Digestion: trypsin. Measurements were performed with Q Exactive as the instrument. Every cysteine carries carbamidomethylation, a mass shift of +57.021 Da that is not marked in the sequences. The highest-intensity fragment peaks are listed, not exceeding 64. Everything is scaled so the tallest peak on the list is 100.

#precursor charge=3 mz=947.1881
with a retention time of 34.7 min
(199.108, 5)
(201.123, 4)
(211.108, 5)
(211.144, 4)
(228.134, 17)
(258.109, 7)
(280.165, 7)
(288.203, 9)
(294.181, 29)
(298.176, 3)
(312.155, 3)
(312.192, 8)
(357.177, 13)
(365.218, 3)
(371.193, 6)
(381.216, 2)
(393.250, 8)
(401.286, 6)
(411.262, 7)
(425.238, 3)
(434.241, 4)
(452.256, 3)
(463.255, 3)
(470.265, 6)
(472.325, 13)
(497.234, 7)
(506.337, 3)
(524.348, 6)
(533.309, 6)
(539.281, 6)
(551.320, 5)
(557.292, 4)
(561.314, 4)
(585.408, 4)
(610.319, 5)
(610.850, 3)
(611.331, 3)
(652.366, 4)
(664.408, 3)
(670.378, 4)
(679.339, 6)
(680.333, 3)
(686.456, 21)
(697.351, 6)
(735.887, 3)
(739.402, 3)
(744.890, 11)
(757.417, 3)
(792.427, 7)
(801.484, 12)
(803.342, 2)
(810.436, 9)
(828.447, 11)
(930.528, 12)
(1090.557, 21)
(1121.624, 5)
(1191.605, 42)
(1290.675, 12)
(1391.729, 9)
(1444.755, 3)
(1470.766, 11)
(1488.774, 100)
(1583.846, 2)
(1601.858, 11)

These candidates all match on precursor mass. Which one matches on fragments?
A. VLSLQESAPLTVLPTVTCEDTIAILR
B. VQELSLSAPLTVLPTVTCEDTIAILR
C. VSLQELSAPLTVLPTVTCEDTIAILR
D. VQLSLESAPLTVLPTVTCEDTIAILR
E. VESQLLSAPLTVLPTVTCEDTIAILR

B - VQELSLSAPLTVLPTVTCEDTIAILR. b and y ions that find a matching peak: 17 for A, 21 for B, 18 for C, 18 for D and 18 for E.

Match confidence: 0.99
Assigned peaks: 199.108 -> int(PT); 201.123 -> int(LS); 211.108 -> b2-NH3; 211.144 -> int(PL); 228.134 -> b2; 258.109 -> int(QE); 280.165 -> int(PTV-H2O); 288.203 -> y2; 294.181 -> int(PLT-H2O); 298.176 -> int(PTV); 312.192 -> int(PLT); 357.177 -> b3; 371.193 -> int(QEL); 401.286 -> y3; 411.262 -> int(PLTV); 470.265 -> b4; 472.325 -> y4; 524.348 -> int(PLTVL); 539.281 -> b5-H2O; 557.292 -> b5; 585.408 -> y5; 652.366 -> b6-H2O; 670.378 -> b6; 686.456 -> y6; 735.887 -> y13-H2O²⁺; 739.402 -> b7-H2O; 744.890 -> y13²⁺; 757.417 -> b7; 792.427 -> y14-H2O²⁺; 801.484 -> y7; 810.436 -> b8-H2O; 828.447 -> b8; 930.528 -> y8; 1090.557 -> y9; 1121.624 -> b11-H2O; 1191.605 -> y10; 1290.675 -> y11; 1391.729 -> y12; 1470.766 -> y13-H2O; 1488.774 -> y13; 1583.846 -> y14-H2O; 1601.858 -> y14